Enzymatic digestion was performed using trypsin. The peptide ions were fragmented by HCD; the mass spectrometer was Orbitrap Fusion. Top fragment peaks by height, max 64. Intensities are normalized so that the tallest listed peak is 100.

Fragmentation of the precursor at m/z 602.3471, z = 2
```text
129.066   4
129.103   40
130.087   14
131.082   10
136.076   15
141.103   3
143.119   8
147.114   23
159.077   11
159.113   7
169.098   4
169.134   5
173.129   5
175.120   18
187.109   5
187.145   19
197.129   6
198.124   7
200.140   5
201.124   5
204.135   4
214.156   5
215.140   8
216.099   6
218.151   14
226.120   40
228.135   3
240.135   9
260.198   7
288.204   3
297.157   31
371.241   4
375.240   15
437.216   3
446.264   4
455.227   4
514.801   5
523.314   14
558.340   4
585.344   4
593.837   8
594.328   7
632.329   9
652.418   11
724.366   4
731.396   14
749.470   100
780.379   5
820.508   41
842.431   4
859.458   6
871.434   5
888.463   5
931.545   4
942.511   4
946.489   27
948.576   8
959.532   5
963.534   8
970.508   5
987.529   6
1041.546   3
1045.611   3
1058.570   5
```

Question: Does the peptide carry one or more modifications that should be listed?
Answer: Negative.

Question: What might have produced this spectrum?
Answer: SAPQAPPALPVR
Estimated probability: 99%

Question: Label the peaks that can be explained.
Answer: y1+ (175.120); y3+ (371.241); y6+ (652.418); y7+ (749.470); y7++ (375.240); y8+ (820.508); y9+ (948.576); y10+ (1045.611); y10++ (523.314); b2+ (159.077); b5+ (455.227); y9-NH3+ (931.545); y10-NH3++ (514.801); b5-H2O+ (437.216); a2+ (131.082); a3+ (228.135); prec-NH3++ (593.837); int APQ (297.157)

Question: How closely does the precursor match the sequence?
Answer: Referenced to the computed m/z of 602.3459, the error is +2.1 ppm.

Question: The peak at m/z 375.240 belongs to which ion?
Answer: Peak at m/z 375.240, assigned y7++: the last 7 residues (PPALPVR), charge 2+.

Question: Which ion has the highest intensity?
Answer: For m/z 749.470, the assignment is y7+: the last 7 residues (PPALPVR), charge 1+.